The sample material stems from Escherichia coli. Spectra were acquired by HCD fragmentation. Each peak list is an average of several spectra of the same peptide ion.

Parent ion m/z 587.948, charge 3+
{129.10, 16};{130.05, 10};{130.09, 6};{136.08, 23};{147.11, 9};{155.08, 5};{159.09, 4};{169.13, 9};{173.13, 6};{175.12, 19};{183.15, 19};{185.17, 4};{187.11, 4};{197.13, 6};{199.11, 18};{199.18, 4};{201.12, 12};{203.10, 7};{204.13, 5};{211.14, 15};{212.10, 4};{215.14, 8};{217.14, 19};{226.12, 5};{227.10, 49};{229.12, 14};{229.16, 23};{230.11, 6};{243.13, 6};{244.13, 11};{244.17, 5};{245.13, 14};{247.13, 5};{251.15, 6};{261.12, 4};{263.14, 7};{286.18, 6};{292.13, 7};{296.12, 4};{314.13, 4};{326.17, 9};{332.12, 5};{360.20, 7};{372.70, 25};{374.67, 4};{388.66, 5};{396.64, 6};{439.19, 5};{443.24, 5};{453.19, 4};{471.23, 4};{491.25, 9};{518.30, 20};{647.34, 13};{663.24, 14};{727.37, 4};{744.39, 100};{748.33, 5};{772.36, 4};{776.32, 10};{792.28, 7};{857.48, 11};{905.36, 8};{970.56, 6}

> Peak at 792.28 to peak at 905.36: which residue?
The gap equals 113.08 and corresponds to leucine or isoleucine (L/I), which has a residue mass of 113.08.

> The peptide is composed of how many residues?
12 amino acid residues.

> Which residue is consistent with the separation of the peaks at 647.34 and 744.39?
The gap comes to 97.05. The residue that fits is proline (P), residue mass 97.05.

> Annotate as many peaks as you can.
y6 (744.39); y6²⁺ (372.70); y4 (518.30); y1 (175.12); y5 (647.34); y7 (857.48); b5 (905.36); b4 (792.28); b4²⁺ (396.64); y8 (970.56); b5²⁺ (453.19); y6-NH3 (727.37)

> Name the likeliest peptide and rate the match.
FC[+305.0682]VHLIPETLER (confidence 99%)

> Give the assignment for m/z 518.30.
The ion y4 accounts for m/z 518.30: the last 4 residues (TLER), charge 1+.

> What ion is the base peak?
At m/z 744.39 the ion is y6, which denotes the last 6 residues (PETLER), charge 1+.

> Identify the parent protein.
Riboflavin synthase (ribC, P0AFU8), residues 157 to 168.